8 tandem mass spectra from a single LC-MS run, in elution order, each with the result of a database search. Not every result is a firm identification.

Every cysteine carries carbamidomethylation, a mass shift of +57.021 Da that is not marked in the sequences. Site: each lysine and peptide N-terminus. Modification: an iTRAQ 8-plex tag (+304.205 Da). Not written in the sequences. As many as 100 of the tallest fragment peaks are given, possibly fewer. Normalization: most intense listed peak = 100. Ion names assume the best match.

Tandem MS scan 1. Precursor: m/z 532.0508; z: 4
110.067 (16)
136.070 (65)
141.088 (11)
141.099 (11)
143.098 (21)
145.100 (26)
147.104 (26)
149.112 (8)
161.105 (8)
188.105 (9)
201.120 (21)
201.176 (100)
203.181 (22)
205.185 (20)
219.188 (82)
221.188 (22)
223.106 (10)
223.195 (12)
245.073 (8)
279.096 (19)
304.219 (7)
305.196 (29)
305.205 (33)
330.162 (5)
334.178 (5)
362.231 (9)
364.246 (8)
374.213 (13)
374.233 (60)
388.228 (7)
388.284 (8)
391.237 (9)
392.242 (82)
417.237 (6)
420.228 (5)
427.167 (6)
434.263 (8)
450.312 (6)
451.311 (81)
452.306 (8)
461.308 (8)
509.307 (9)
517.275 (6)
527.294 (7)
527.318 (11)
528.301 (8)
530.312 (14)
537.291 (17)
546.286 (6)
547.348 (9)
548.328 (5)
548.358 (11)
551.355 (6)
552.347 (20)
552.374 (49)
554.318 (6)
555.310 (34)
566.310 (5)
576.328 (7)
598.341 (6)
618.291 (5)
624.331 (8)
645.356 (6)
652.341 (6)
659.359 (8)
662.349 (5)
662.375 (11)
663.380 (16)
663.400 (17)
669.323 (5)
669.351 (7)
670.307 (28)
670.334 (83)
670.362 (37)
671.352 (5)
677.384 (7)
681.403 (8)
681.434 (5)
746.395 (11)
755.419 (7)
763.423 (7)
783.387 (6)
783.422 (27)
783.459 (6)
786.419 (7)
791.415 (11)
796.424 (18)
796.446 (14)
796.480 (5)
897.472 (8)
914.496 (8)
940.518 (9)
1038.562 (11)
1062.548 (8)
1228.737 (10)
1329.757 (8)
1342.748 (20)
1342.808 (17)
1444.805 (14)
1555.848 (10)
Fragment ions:
- 451.311: y1 +K
- 552.374: y2 +T
- 681.403: y3 +E
- 796.446: y4 +D
- 1228.737: y5 +K
- 392.242: b1 +S
- 555.310: b2 +Y
- 670.334: b3 +N[Deamidated]
- 783.422: b4 +L
- 897.472: b5 +N
- 1329.757: b6 +K
- 1444.805: b7 +D
- 663.400: y3-18
- 663.380: y6-17^2+
- 537.291: b2-18
- 1555.848: b8-18
- 364.246: a1
- 527.318: a2
- 662.375: internal NKD
Candidate sequences:
1. SYN[Deamidated]LNKDETK: high
Mass error: -4.2 ppm; Precursor neutral mass: 2124.174 Da

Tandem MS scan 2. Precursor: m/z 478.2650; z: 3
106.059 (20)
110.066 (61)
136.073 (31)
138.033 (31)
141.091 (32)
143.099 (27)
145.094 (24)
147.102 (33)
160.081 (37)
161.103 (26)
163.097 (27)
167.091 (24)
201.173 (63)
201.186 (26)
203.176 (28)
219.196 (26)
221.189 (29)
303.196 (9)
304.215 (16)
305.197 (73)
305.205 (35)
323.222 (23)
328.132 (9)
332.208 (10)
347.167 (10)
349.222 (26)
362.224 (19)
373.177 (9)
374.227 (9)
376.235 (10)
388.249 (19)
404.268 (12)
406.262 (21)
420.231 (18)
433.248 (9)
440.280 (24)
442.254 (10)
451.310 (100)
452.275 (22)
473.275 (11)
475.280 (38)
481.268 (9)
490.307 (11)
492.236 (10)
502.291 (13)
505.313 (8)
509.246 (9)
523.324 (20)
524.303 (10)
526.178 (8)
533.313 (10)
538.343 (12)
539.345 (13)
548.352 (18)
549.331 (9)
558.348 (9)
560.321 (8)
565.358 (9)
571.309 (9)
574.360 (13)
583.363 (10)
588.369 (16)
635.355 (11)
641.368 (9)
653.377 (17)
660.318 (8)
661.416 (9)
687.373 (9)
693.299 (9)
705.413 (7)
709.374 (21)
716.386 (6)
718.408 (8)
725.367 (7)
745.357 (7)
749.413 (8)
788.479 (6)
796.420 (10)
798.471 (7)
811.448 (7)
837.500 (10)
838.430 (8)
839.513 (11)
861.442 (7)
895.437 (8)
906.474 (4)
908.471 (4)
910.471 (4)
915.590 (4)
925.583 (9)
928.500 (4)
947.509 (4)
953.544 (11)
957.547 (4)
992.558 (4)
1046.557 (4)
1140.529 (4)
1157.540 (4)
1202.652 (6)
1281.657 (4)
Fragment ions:
- 451.310: y1 +K
- 538.343: y2 +S
- 653.377: y3 +N[Deamidated]
- 910.471: y6 +ADA
- 452.275: b1 +F
- 709.374: b4 +AAD
- 895.437: b6 +AN[Deamidated]
- 635.355: y3-18
Candidate sequences:
1. FAADAN[Deamidated]SK: high
Mass error: -6.1 ppm; Precursor neutral mass: 1431.773 Da

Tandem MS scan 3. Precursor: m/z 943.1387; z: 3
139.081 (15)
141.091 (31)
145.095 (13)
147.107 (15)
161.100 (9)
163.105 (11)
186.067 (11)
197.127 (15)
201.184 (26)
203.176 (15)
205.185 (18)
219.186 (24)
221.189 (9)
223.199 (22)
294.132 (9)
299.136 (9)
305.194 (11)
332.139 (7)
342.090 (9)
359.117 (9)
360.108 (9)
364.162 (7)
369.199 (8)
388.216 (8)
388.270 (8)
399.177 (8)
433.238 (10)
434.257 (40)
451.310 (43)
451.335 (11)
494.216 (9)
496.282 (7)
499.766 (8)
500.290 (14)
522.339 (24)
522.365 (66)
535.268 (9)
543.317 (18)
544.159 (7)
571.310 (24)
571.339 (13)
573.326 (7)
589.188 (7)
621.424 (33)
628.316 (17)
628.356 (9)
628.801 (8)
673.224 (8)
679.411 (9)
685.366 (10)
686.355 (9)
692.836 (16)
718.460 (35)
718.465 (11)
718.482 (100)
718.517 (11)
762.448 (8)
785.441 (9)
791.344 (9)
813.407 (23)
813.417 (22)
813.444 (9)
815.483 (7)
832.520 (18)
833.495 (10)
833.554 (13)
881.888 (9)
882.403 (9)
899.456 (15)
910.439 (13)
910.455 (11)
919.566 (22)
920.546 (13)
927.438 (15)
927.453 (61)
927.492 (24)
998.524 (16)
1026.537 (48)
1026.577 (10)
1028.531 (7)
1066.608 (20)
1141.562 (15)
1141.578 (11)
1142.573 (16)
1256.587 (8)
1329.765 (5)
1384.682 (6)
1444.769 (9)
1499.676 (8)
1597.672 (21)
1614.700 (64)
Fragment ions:
- 451.310: y1 +K
- 522.365: y2 +A
- 621.424: y3 +V
- 718.482: y4 +P
- 832.520: y5 +N
- 919.566: y6 +S
- 1066.608: y7 +F
- 434.257: b1 +E
- 571.310: b2 +H
- 685.366: b4 +GG
- 813.417: b5 +Q
- 927.453: b6 +N
- 1026.537: b7 +V
- 1141.562: b8 +N[Deamidated]
- 692.836: b10^2+ +NE
- 1499.676: b11 +D
- 1614.700: b12 +D
- 815.483: y5-17
- 910.439: b6-17
- 1597.672: b12-17
- 543.317: a2
- 197.127: internal PV
- 299.136: internal SNP
- 1142.573: b8 iso1
Candidate sequences:
1. EHGGQNVN[Deamidated]NEDDFFSNPVAK: medium
2. EHGGQNVNN[Deamidated]EDDFFSNPVAK: very low
Precursor neutral mass: 2826.394 Da

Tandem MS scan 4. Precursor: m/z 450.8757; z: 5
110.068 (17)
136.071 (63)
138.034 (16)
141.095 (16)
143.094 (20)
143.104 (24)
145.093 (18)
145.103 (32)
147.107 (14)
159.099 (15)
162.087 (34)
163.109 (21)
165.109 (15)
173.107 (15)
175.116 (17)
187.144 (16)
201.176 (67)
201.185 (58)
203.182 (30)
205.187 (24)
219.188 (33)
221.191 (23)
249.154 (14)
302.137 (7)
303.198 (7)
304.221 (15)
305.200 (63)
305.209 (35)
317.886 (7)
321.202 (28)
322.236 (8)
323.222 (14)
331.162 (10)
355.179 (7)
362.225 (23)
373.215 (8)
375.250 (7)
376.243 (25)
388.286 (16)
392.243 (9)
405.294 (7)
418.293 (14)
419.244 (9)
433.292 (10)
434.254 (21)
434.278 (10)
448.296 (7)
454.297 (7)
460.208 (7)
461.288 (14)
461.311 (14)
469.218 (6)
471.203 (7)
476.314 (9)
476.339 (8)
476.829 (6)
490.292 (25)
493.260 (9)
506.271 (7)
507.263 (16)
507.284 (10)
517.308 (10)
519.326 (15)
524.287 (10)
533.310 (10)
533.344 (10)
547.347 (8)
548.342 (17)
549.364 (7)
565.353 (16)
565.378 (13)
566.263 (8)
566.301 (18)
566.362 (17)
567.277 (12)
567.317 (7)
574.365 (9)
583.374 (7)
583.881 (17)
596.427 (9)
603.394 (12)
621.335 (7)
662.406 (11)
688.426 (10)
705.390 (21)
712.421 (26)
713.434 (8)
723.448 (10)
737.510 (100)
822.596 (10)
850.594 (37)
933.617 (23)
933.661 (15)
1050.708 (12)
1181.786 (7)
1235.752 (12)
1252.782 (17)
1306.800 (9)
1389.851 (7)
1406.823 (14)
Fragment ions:
- 565.353: y2 +NK
- 712.421: y3 +F
- 737.510: b1 +K
- 850.594: b2 +I
- 1050.708: b4 +TV
- 583.374: b5^2+ +D
- 1252.782: b6 +S
- 662.406: b7^2+ +A
- 547.347: y2-18
- 548.342: y2-17
- 490.292: y6-18^2+
- 933.617: b3-18
- 574.365: b5-18^2+
- 1235.752: b6-17
- 1306.800: b7-17
- 1406.823: b8-18
- 822.596: a2
- 305.209: tag ion
- 583.881: b5^2+ iso1
Candidate sequences:
1. KITVDSATLFNK isolated at M+1: high
Precursor neutral mass: 2249.342 Da (M+1 peak)

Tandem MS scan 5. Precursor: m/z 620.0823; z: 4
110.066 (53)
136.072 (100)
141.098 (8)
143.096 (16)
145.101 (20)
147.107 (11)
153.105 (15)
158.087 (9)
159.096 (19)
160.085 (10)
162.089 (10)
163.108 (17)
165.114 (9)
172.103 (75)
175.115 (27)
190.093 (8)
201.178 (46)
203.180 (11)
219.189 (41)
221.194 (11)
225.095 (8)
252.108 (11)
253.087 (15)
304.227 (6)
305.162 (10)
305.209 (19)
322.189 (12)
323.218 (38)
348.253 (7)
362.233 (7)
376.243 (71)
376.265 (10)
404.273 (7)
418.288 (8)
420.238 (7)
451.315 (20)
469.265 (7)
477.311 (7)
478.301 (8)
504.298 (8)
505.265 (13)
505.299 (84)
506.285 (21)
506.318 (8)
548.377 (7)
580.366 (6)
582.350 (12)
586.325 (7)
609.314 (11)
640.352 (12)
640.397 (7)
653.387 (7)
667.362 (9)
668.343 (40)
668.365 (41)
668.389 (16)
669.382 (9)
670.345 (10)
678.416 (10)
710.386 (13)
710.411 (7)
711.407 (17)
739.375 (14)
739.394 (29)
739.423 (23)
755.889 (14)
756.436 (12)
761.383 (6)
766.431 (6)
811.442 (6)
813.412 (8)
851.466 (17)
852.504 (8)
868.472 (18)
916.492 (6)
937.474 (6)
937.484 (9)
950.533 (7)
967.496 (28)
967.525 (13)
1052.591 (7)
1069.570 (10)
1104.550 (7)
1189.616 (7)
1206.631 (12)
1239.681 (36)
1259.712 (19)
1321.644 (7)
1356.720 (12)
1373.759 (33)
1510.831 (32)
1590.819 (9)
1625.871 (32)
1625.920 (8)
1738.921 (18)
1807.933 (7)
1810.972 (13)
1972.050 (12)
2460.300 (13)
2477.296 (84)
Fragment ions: nothing assigned
Candidate sequences: not identified
Precursor neutral mass: 2476.300 Da

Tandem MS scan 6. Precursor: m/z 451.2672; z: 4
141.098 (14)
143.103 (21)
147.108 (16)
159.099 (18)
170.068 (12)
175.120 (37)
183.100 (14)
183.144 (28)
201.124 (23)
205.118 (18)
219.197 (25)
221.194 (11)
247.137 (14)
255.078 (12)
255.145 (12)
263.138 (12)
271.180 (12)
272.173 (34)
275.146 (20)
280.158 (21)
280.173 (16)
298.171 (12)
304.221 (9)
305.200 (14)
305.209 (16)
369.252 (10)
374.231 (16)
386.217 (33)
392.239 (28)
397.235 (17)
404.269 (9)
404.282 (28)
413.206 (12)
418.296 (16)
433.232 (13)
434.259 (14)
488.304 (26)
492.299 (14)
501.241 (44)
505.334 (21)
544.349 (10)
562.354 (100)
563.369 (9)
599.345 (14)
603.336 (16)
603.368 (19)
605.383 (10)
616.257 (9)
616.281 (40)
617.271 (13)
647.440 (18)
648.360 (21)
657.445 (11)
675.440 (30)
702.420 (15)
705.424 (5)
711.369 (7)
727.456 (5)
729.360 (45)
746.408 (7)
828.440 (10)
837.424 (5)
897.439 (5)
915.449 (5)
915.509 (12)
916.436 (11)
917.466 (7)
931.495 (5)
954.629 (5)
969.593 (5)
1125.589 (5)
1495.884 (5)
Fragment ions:
- 175.120: y1 +R
- 272.173: y2 +P
- 386.217: y3 +N
- 501.241: y4 +D
- 616.257: y5 +D
- 729.360: y6 +L
- 915.449: y8 +SV
- 1125.589: y10 +PL
- 648.360: y12^2+ +GI
- 392.239: b1 +S
- 505.334: b2 +L
- 562.354: b3 +G
- 675.440: b4 +I
- 255.145: y2-17
- 897.439: y8-18
- 544.349: b3-18
- 647.440: a4
Candidate sequences:
1. SLGIPLSVLDDNPR isolated at M+2: high
Precursor neutral mass: 1801.040 Da (M+2 peak)

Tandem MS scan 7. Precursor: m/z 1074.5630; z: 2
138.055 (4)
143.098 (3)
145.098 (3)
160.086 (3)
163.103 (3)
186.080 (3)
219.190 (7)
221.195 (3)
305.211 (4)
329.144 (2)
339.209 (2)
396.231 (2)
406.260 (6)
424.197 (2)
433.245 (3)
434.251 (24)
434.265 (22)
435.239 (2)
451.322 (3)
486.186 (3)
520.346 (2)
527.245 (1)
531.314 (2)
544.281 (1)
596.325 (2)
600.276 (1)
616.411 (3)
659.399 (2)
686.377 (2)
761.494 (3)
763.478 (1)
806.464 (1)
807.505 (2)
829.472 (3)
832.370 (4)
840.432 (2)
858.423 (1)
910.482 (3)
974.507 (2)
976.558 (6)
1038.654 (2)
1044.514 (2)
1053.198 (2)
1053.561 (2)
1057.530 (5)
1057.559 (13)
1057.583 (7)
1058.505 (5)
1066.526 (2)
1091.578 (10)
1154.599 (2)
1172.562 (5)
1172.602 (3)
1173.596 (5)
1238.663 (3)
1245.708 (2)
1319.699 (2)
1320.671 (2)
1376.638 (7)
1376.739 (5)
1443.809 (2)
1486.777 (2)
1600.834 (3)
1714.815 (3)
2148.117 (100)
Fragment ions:
- 910.482: y8
- 1057.530: y9 +F
- 1172.562: y10 +N[Deamidated]
- 1376.638: y12 +GF
- 1714.815: y15 +PIQ
- 434.251: b1 +E
- 531.314: b2 +P
- 829.472: b5 +IQG
- 976.558: b6 +F
- 1091.578: b7 +N[Deamidated]
- 406.260: a1
- 305.211: tag ion
Candidate sequences:
1. EPIQGFN[Deamidated]FSTTTMLTR: medium
Precursor neutral mass: 2147.111 Da

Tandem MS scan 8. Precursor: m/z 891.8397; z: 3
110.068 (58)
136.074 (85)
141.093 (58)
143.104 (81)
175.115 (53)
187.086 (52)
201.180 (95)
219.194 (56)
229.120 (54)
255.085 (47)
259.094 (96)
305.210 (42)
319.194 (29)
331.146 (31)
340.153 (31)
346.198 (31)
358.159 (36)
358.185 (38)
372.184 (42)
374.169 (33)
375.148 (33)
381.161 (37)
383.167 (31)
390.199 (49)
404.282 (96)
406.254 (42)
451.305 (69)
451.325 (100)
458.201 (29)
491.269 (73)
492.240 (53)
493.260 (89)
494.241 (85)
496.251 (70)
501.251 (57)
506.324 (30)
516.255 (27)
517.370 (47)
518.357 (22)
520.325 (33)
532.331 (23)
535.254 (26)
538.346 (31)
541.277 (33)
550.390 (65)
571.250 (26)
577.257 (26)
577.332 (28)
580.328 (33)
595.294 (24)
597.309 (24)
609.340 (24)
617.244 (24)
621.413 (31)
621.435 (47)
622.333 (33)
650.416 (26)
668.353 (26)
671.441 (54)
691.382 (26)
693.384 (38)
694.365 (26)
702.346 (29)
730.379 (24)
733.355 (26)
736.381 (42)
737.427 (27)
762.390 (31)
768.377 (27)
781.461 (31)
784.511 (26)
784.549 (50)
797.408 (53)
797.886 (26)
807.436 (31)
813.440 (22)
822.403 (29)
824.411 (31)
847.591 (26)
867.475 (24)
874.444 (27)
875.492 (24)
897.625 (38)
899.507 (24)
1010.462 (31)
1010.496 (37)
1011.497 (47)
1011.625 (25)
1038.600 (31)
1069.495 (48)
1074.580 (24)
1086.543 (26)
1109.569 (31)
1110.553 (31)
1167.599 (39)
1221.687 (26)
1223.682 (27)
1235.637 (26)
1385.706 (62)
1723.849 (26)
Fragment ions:
- 451.325: y1 +K
- 550.390: y2 +V
- 621.413: y3 +A
- 847.591: y5 +LL
- 781.461: y11^2+
- 406.254: b1 +T
- 693.384: b4 +ASE
- 824.411: b5 +M
- 1010.462: b7 +AD
- 1385.706: b10 +VLY
- 797.408: b12^2+ +HA
- 136.074: imm(Y)
- 305.210: tag ion
Candidate sequences:
1. TASEMADVLYHAMVLLAVK isolated at M+3: medium
Precursor neutral mass: 2672.497 Da (M+3 peak)

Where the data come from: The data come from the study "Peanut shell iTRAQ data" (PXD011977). The sample was prepared from Arachis hypogaea. The protein sample was treated with trypsin for digestion. Data acquired on TripleTOF 5600.